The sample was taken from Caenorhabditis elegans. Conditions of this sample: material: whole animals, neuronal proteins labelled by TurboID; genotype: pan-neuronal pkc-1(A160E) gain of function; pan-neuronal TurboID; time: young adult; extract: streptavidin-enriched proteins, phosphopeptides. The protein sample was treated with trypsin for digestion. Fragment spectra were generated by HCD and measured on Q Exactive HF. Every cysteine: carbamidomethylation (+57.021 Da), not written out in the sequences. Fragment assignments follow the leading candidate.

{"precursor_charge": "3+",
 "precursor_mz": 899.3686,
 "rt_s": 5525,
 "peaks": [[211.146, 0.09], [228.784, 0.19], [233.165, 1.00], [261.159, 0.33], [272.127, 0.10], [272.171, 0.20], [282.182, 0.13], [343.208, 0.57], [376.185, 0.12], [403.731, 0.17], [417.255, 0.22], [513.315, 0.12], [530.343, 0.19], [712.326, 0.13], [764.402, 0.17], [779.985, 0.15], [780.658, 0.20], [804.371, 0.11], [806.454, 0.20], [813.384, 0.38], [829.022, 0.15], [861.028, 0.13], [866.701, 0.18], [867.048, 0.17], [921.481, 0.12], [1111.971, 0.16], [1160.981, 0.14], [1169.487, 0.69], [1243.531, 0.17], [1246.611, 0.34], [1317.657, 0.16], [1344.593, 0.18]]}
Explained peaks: 233.165 (a2); 261.159 (b2); 376.185 (b3); 403.731 (y6++); 417.255 (y3); 513.315 (y4-NH3); 530.343 (y4); 712.326 (y11++); 806.454 (y6); 866.701 (precursor-H3PO4+++); 921.481 (y7); 1111.971 (y18-H3PO4++); 1160.981 (y18++); 1169.487 (y19-H3PO4++)
Assignment: LFDS[+79.9663]EDENDKDEEEDFEIKNR
Certainty: 0.90
Mods: phosphorylation on S4 | Chemical formula: C109H163N28O50P | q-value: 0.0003 | Protein's organism: Caenorhabditis elegans | Observed mass: 2695.084 Da | Residues the ladder does not order: L1-F2, S4-K10, D11-E14, F16-E17, K19-R21